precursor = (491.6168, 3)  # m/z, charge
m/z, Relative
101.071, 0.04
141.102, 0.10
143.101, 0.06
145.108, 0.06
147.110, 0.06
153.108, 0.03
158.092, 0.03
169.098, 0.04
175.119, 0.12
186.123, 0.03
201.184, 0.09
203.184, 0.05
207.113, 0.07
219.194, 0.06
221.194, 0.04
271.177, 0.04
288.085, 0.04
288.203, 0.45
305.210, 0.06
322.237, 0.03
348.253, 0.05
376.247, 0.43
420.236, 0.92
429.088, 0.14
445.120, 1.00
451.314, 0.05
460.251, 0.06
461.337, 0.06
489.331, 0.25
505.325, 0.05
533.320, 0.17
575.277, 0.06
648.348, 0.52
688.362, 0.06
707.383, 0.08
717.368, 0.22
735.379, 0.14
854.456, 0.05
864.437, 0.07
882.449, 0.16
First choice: (itraq8)-ALPAQLDGDLR
Confidence: secure
Error: -1.1 ppm
Explained intensity: 29%
Bonds covered: 7 of 10
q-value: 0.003
Protein: E3 ubiquitin-protein ligase NEURL1 (Neurl1, A0A8I5ZN22)
Measured neutral mass: 1471.829 Da
What each peak is:
101.071 Q immonium
158.092 y1-17
175.119 y1
271.177 y2-17
288.085 int(DGD)
288.203 y2
305.210 cleaved tag
348.253 a1
376.247 b1
460.251 y4
461.337 a2
489.331 b2
575.277 y5
688.362 y6

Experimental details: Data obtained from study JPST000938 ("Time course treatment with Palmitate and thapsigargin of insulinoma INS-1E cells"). The analysed material came from Rattus rattus. Sample details: material: INS-1E insulinoma cells; strain: INS-1E. Cleavage enzyme: trypsin. The measurements used LTQ Orbitrap Velos as the mass spectrometer and HCD for fragmentation.